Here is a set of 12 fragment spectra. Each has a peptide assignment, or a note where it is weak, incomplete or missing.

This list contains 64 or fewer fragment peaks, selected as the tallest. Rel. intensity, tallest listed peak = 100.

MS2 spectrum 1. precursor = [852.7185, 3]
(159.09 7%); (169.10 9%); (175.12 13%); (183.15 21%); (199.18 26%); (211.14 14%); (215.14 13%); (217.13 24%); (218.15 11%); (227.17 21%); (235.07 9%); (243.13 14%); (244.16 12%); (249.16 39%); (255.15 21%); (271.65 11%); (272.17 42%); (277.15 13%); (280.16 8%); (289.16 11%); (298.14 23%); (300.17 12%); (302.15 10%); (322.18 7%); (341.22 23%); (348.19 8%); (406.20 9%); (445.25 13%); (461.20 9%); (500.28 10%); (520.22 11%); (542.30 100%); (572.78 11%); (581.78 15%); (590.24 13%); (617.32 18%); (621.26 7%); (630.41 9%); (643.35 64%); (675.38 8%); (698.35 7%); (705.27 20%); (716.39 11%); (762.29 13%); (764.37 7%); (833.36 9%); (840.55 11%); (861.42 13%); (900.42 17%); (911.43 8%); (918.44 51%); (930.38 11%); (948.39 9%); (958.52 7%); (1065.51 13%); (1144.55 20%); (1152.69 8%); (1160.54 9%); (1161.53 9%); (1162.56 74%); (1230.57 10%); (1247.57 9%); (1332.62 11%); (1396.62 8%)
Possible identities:
* WLPAEYEDGVSM[+15.9949]PFGW[+31.9898]TPGVNR - fairly confident
Explained intensity: 61%
From protein: Myeloperoxidase (Mpo, P11247)
Taxon: Mus musculus
Peak identities:
159.09	W immonium
169.10	internal PA
175.12	y1
183.15	internal LP-CO
211.14	internal LP
235.07	internal SM[+15.9949]
271.65	y5++
272.17	a2
289.16	y2
298.14	internal PAE
300.17	b2
302.15	internal PFG
322.18	y6++
445.25	y4
461.20	internal PAEY
520.22	internal PFGW[+31.9898]
542.30	y5
572.78	y10-H2O++
581.78	y10++
590.24	internal PAEYE
621.26	internal PFGW[+31.9898]T
643.35	y6
705.27	internal PAEYED
861.42	y7
900.42	y8-H2O
918.44	y8
1065.51	y9
1144.55	y10-H2O
1162.56	y10
1332.62	y12-CH4SO
1396.62	y12

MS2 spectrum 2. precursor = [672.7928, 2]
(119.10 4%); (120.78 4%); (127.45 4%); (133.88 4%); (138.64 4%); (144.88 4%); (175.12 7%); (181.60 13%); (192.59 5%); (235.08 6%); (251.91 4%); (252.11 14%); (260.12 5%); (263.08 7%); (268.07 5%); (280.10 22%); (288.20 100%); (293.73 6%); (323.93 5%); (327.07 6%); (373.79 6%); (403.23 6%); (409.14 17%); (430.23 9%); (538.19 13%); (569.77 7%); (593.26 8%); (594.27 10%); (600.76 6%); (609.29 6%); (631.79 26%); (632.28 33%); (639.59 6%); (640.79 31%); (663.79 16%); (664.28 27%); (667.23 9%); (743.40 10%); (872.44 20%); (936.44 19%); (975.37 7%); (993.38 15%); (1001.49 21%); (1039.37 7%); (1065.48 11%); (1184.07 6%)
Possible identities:
* [+27.9949]-NHEEEM[+15.9949]KDLR - fairly confident
Explained intensity: 65%
From protein: Keratin, type I cytoskeletal 10 (KRT10, P13645)
Taxon: Homo sapiens
Peak identities:
175.12	y1
252.11	a2
263.08	b2-NH3
280.10	b2
288.20	y2
403.23	y3
409.14	b3
538.19	b4
593.26	y9-NH3++
640.79	prec-CH4SO++
663.79	prec-H2O++
664.28	prec-NH3++
667.23	b5
743.40	y6-CH4SO
872.44	y7-CH4SO
936.44	y7
993.38	b8-CH4SO
1001.49	y8-CH4SO
1039.37	b8-H2O
1065.48	y8

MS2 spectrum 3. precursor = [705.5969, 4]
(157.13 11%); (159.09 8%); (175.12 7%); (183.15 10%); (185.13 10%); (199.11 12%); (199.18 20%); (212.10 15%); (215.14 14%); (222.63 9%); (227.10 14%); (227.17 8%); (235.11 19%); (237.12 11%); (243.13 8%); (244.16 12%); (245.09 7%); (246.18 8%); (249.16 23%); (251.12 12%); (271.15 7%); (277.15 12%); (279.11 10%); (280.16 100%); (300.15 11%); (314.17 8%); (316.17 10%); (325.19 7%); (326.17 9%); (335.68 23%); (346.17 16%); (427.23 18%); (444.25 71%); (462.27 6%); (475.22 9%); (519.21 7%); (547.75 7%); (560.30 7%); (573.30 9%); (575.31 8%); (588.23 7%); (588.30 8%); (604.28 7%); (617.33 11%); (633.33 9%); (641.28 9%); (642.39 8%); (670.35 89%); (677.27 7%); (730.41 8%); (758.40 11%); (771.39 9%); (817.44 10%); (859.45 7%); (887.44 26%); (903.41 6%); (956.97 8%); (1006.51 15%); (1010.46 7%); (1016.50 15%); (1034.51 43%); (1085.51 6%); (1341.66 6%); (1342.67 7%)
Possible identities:
* ALMFMQWGQFLDHDITLTPEPATR isolated at M+1 - fairly confident
Explained intensity: 29%
From protein: Myeloperoxidase (Mpo, P11247)
Taxon: Mus musculus
Peak identities:
157.13	a2
159.09	W immonium
175.12	y1
185.13	b2
222.63	y4++
316.17	b3
335.68	y6++
427.23	y4-NH3
444.25	y4
573.30	y5
670.35	y6
771.39	y7

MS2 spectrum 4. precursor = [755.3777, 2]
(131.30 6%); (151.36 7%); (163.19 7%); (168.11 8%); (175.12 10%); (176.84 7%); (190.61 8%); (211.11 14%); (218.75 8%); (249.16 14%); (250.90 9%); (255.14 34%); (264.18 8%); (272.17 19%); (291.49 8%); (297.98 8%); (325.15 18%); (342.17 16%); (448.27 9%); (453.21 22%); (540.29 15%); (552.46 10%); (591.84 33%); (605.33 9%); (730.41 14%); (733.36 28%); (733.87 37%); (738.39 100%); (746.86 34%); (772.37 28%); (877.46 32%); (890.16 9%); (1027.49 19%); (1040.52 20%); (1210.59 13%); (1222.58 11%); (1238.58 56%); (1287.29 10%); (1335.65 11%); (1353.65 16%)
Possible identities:
* LN[-17.0265]NQYRPTGPNPR - tentative
* LNNQ[-17.0265]YRPTGPNPR - doubtful
* LNN[-17.0265]QYRPTGPNPR - doubtful
Peak identities (first sequence):
175.12	y1
211.11	b2
255.14	y2-NH3
272.17	y2
325.15	b3
453.21	b4
540.29	y5
738.39	y7
746.86	prec-NH3++
772.37	b6
877.46	y8-NH3
1027.49	b9
1040.52	y9-NH3
1210.59	a11
1238.58	b11

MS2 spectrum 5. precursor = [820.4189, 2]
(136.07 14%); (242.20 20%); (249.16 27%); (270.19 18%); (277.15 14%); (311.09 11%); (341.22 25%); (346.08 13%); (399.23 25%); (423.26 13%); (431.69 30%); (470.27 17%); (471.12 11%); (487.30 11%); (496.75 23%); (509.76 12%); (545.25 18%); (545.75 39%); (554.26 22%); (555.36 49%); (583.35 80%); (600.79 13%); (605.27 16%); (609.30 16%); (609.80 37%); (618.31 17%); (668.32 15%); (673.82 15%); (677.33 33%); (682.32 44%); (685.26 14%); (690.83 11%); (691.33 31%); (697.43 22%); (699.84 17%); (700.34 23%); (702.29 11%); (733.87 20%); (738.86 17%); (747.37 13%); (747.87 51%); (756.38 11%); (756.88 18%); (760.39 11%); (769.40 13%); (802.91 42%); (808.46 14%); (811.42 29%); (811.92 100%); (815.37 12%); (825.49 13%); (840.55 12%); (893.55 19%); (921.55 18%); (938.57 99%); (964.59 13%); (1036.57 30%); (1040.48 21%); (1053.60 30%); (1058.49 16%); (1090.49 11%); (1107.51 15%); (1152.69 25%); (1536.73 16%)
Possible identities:
* RIEAIPQIDKYLK, carrying an iron(III) ion in place of three protons (+52.911 Da) at an undetermined site - fairly confident
From protein: Glutathione S-transferase class-mu 26 kDa isozyme (P08515)
Taxon: Schistosoma japonicum
Peak identities:
136.07	Y immonium
242.20	a2
270.19	b2
399.23	b3
423.26	y3
470.27	b4
555.36	a5
583.35	b5
609.30	b10++
690.83	b11++
747.37	b12++
808.46	b7
811.42	prec-H2O++
893.55	a8
921.55	b8

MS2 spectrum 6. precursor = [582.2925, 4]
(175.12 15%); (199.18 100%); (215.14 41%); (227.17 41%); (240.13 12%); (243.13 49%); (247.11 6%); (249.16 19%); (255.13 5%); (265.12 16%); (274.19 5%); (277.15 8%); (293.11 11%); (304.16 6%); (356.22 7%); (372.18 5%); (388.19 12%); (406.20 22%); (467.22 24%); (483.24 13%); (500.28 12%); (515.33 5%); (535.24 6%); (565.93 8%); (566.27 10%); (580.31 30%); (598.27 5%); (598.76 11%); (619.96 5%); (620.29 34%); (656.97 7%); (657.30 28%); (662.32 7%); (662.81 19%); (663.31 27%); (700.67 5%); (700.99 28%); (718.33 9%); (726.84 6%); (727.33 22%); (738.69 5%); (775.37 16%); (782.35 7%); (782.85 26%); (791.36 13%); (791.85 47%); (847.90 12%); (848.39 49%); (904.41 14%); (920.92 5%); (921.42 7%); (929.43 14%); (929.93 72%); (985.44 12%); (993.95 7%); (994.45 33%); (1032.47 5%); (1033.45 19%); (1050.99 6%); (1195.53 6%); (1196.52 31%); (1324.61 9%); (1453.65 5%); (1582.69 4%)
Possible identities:
* LLLEYLEEKYEEH[+57.0215]LYER - tentative
* LLLEYLEEKYEE[+57.0215]HLYER - doubtful
* LLLEYLEEKYE[+57.0215]EHLYER - doubtful
Peak identities (first sequence):
175.12	y1
199.18	a2
227.17	b2
304.16	y2
356.22	internal LLE
372.18	internal LEE
388.19	internal LEY-H2O
406.20	internal LEY
467.22	y3
535.24	internal EYLE
580.31	y4
598.27	y8++
619.96	y13+++
662.32	y9++
700.67	y15+++
718.33	y10-NH3++
726.84	y10++
782.35	y11-H2O++
782.85	y11-NH3++
791.36	y11++
847.90	y12++
920.92	y13-NH3++
921.42	y13-NH3++ M+1
929.43	y13++
985.44	y14-NH3++
993.95	y14++
1032.47	y7
1195.53	y8

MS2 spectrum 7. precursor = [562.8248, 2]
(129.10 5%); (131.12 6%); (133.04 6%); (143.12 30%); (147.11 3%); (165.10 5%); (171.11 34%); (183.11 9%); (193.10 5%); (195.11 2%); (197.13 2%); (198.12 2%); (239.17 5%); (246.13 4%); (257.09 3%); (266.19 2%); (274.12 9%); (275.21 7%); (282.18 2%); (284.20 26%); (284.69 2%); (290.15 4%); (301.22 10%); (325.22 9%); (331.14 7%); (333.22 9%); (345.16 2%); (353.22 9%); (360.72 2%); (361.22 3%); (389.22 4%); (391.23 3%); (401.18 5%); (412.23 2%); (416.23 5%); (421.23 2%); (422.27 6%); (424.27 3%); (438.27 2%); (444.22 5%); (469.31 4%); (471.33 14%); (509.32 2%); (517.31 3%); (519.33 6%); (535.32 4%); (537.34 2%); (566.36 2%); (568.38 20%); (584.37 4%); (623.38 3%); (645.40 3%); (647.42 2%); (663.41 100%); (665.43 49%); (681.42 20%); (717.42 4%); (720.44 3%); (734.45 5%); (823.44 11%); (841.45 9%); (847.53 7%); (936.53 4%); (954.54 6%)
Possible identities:
* AVLC[+57.0215]P[+15.9949]PPVKK - tentative
* AVLC[+57.0215]PP[+15.9949]PVKK - doubtful
Peak identities (first sequence):
129.10	y1-H2O
133.04	C(cam) immonium
143.12	a2
147.11	y1
171.11	b2
266.19	b3-H2O
275.21	y2
284.20	b3
284.69	y5++
325.22	internal PVK
416.23	a4
421.23	y7++
422.27	internal PPVK
444.22	b4
471.33	y4
535.32	internal P[+15.9949]PPVK
568.38	y5
681.42	y6
841.45	y7
954.54	y8

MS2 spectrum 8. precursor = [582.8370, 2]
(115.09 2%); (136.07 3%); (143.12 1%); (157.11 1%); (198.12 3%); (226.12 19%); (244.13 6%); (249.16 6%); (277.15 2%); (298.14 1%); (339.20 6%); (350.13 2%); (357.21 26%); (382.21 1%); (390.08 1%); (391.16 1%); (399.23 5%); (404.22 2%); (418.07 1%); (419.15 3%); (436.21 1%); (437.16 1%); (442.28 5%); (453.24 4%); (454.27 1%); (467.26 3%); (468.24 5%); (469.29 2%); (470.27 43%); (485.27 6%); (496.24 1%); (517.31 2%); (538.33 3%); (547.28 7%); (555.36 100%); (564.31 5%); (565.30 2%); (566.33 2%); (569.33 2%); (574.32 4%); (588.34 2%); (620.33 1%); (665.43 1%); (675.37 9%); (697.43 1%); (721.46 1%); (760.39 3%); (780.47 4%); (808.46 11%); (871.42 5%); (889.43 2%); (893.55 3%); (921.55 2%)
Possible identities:
* RIEAIPQID[-18.0106]K - leaning
Peak identities:
226.12	y2-H2O
244.13	y2
339.20	y3-H2O
357.21	y3
382.21	b3-NH3
399.23	b3
442.28	a4
453.24	b4-NH3
467.26	y4-H2O
468.24	y4-NH3
470.27	b4
485.27	y4
564.31	y5-H2O
566.33	b5-NH3
574.32	prec-NH3++
780.47	a7
808.46	b7
893.55	a8
921.55	b8

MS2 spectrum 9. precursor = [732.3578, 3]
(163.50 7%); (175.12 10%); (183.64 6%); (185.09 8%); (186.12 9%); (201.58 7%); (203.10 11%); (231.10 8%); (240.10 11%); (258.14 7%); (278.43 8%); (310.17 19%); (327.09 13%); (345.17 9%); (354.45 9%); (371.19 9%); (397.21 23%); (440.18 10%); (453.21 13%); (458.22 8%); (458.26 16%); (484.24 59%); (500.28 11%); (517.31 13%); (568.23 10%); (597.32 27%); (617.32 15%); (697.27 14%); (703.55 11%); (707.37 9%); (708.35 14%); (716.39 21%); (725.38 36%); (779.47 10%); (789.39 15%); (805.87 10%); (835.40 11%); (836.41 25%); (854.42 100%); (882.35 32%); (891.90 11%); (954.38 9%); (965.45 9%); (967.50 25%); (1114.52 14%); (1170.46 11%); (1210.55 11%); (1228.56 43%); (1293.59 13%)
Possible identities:
* SKELTTEIDN[-17.0265]NIEQISSYK - leaning
* SKELTTEIDNN[-17.0265]IEQISSYK - doubtful
Peak identities (first sequence):
185.09	internal TT-H2O
203.10	internal TT
231.10	internal TE
258.14	internal KE
310.17	y2
327.09	internal DN[-17.0265]N
345.17	b3
371.19	internal IEQ
397.21	y3
440.18	internal IDN[-17.0265]N
458.22	internal EQIS
458.26	b4
484.24	y4
597.32	y5
707.37	y6-H2O
708.35	y6-NH3
725.38	y6
789.39	b7
836.41	y7-H2O
854.42	y7
967.50	y8
1114.52	b10
1210.55	b11-H2O
1228.56	b11
1293.59	y11

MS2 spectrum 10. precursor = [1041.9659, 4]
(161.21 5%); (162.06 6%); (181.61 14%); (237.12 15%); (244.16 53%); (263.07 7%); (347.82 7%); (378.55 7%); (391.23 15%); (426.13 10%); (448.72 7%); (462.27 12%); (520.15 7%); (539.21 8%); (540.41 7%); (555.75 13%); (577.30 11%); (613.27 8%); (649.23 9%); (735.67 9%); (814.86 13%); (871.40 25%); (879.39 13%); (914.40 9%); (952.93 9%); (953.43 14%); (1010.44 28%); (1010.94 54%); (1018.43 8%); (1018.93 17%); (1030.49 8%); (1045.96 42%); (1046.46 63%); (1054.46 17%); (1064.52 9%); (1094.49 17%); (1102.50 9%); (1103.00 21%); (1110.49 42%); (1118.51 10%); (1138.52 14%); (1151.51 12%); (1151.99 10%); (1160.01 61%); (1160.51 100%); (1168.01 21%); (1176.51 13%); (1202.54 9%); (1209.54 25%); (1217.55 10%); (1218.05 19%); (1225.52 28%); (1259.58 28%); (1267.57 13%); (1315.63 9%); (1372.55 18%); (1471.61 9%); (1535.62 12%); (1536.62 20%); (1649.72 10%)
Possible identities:
* TYLNGDHVTHPDFMLYDALDVVLYM[+15.9949]DPM[+31.9898]C[+57.0215]LDAFPK - fairly confident
Explained intensity: 71%
From protein: Glutathione S-transferase class-mu 26 kDa isozyme (P08515)
Taxon: Schistosoma japonicum
Peak identities:
237.12	a2
244.16	y2
263.07	internal M[+15.9949]D
391.23	y3
426.13	internal YM[+15.9949]D
462.27	y4
555.75	y9++
577.30	y5
613.27	y10++
649.23	internal PM[+31.9898]C[+57.0215]LD
814.86	b14++
871.40	b15++
952.93	b16++
953.43	b16++ M+1
1010.44	b17++
1010.94	b17++ M+1
1045.96	b18++
1046.46	b18++ M+1
1102.50	b19++
1103.00	b19++ M+1
1110.49	y9
1138.52	b10
1151.51	b20-NH3++
1160.01	b20++
1160.51	b20++ M+1
1209.54	b21++
1225.52	y10
1315.63	b23++
1372.55	y11
1535.62	y12
1536.62	y12 M+1
1649.72	b28-NH3++

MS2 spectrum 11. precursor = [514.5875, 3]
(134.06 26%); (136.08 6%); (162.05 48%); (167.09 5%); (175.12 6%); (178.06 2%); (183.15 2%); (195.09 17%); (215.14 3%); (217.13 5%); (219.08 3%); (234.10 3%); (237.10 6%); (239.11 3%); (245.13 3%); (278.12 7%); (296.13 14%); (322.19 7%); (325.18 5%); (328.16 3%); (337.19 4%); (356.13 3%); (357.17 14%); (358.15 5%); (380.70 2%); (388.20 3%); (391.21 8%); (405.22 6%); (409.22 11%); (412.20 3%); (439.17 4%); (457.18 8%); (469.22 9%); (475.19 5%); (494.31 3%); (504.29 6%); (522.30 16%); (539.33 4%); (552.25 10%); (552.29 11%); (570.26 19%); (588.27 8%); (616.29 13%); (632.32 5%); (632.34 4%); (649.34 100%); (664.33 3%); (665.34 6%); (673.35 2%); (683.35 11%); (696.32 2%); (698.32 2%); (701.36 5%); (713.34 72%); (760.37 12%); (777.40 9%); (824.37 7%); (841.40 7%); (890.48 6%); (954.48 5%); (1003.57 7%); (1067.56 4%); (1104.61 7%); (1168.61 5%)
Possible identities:
* YGH[+15.9949]TLIQPFM[+15.9949]FR - leaning
Peak identities:
136.08	Y immonium
175.12	y1
322.19	y2
325.18	y5-CH4SO++
356.13	b3-H2O
357.17	y5++
405.22	y3-CH4SO
457.18	b4-H2O
469.22	y3
475.19	b4
552.29	y4-CH4SO
570.26	b5-H2O
588.27	b5
616.29	y4
649.34	y5-CH4SO
683.35	b6-H2O
696.32	y5-NH3
701.36	b6
713.34	y5
777.40	y6-CH4SO
824.37	y6-NH3
841.40	y6
890.48	y7-CH4SO
954.48	y7
1003.57	y8-CH4SO
1067.56	y8
1104.61	y9-CH4SO
1168.61	y9

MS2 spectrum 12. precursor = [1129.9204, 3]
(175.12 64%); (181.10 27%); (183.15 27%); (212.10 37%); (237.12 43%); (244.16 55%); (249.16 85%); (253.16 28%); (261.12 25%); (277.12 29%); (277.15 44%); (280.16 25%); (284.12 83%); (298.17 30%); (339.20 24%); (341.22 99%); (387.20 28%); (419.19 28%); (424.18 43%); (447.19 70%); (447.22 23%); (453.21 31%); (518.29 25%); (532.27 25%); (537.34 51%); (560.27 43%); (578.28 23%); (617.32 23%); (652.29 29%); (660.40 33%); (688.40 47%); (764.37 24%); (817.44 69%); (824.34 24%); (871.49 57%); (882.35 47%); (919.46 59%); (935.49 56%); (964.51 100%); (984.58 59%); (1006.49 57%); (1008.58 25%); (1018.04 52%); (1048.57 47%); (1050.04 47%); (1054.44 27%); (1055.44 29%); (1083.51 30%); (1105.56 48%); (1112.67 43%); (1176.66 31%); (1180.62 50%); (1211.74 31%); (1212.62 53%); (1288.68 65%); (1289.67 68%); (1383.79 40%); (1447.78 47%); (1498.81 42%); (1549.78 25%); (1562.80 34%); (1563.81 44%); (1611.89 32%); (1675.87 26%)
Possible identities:
* KFELGLEFPN[+0.9840]LPYYIDGDVKLTQSM[+15.9949]AIIR - leaning
Peak identities:
175.12	y1
387.20	b3-H2O
419.19	internal SM[+15.9949]AI
424.18	internal PYY
447.22	internal FELG
518.29	b4
652.29	internal PYYID
660.40	a6
688.40	b6
817.44	b7
871.49	y8-CH4SO
935.49	y8
964.51	b8
984.58	y9-CH4SO
1018.04	y18-CH4SO++
1048.57	y9
1050.04	y18++
1112.67	y10-CH4SO
1176.66	y10
1180.62	y21-CH4SO++
1211.74	y11-CH4SO
1212.62	y21++
1289.67	b11
1383.79	y13-CH4SO
1447.78	y13
1498.81	y14-CH4SO
1549.78	b13
1562.80	y14
1563.81	y14 M+1
1611.89	y15-CH4SO

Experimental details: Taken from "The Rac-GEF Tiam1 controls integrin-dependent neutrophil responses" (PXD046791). Taxon: Mus musculus. The study asks how the Rac-GEF Tiam1 controls neutrophil adhesion, migration and effector responses. Proteins binding nucleotide-free GST-Rac1-G15A were pulled down from fMLP-stimulated wild type and Tiam1 knockout mouse neutrophils and identified by mass spectrometry. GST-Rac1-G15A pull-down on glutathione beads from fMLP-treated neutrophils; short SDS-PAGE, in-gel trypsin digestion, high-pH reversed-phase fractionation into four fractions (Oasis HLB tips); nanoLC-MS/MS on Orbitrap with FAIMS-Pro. Sample conditions: material: neutrophils; treatment: fMLP; bait GST-Rac1-G15A; extract: GST-Rac1-G15A pull-down, high-pH reversed-phase fractions. Protease: trypsin. The instrument was Orbitrap Fusion Lumos, and the fragmentation method was HCD.